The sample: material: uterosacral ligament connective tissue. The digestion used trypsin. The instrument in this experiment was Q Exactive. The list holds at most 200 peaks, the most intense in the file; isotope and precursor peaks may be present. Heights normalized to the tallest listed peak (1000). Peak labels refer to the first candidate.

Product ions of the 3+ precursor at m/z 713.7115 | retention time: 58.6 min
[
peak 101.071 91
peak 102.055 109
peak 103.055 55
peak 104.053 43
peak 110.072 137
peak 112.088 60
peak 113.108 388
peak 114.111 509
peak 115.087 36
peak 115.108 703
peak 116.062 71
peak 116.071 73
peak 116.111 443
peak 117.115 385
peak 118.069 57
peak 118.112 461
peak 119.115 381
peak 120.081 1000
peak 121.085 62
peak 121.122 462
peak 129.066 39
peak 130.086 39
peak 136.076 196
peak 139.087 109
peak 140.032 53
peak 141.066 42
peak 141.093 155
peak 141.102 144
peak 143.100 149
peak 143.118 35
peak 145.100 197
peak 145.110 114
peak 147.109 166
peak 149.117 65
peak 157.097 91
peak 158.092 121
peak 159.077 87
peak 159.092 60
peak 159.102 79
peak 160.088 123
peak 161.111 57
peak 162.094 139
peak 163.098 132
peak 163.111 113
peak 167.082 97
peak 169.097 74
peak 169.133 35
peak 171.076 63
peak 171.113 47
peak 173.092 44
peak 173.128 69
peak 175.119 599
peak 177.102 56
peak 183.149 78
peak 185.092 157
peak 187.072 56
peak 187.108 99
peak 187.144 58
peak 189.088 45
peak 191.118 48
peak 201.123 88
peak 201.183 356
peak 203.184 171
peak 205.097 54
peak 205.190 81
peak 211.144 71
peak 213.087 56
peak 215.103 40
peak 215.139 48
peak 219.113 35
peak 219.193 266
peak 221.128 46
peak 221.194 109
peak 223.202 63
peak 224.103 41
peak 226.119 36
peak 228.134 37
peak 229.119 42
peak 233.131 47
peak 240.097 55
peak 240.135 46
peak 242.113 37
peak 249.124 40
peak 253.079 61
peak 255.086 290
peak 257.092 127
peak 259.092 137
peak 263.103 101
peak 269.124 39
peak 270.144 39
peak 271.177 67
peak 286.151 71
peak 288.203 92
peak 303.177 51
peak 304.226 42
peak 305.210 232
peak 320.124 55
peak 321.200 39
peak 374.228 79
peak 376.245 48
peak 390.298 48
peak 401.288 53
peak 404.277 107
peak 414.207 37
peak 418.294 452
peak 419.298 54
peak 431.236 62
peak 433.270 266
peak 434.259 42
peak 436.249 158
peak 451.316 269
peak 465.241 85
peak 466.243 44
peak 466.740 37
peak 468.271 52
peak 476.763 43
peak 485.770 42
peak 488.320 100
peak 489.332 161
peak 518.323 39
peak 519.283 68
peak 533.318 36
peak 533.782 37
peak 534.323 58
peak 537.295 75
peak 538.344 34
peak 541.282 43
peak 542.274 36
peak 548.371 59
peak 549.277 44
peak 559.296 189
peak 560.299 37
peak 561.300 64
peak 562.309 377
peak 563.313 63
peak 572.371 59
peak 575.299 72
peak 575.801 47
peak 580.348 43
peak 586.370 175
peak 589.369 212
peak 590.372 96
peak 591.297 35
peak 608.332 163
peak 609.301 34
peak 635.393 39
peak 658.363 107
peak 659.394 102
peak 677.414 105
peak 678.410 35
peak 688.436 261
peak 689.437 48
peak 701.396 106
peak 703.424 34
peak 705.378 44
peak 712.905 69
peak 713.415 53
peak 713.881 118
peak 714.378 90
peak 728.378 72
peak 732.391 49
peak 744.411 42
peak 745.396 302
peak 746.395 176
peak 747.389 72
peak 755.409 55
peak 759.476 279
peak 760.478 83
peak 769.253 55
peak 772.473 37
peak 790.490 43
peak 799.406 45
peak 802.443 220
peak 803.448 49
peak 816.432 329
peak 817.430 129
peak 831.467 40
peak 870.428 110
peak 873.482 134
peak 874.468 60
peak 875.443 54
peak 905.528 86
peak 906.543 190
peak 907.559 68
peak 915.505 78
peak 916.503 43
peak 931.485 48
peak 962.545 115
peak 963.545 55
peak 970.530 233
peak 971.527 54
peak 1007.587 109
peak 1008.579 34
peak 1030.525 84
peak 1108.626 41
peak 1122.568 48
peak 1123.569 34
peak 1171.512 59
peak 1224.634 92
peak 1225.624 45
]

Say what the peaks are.
| m/z | ion |
|---|---|
| 175.119 | y1 +R |
| 303.177 | y2 +Q |
| 431.236 | y3 +Q |
| 559.296 | y4 +Q |
| 658.363 | y5 +V |
| 745.396 | y6 +S |
| 816.432 | y7 +A |
| 915.505 | y8 +V |
| 1030.525 | y9 +D |
| 418.294 | b1 +(itraq8)-I |
| 489.332 | b2 +A |
| 677.414 | b4 +TS |
| 790.490 | b5 +L |
| 905.528 | b6 +D |
| 962.545 | b7 +G |
| 1224.634 | b9 +FD |
| 158.092 | y1-17 |
| 286.151 | y2-17 |
| 414.207 | y3-17 |
| 541.282 | y4-18 |
| 542.274 | y4-17 |
| 799.406 | y7-17 |
| 609.301 | y11-17^2+ |
| 572.371 | b3-18 |
| 390.298 | a1 |
| 320.124 | internal DGF |
| 101.071 | imm. Q |
| 112.088 | imm. R-17 |
| 113.108 | tag reporter |
| 114.111 | tag reporter |
| 115.108 | tag reporter |
| 116.111 | tag reporter |
| 117.115 | tag reporter |
| 118.112 | tag reporter |
| 119.115 | tag reporter |
| 121.122 | tag reporter |
| 419.298 | b1 isotope |
| 560.299 | y4 isotope |
| 817.430 | y7 isotope |
| 916.503 | y8 isotope |
| 963.545 | b7 isotope |

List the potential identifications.
* (itraq8)-IATSLDGFDVASVQQQR: near certain
Looks chimeric with: (itraq8)-QEPSQGTTTFAVTSILR (3+), giving y2 288.203, y3 401.288, y4 488.320, y5 589.369, y6 688.436, b4 746.395, y7 759.476, y8 906.543, b6 931.485, y9 1007.587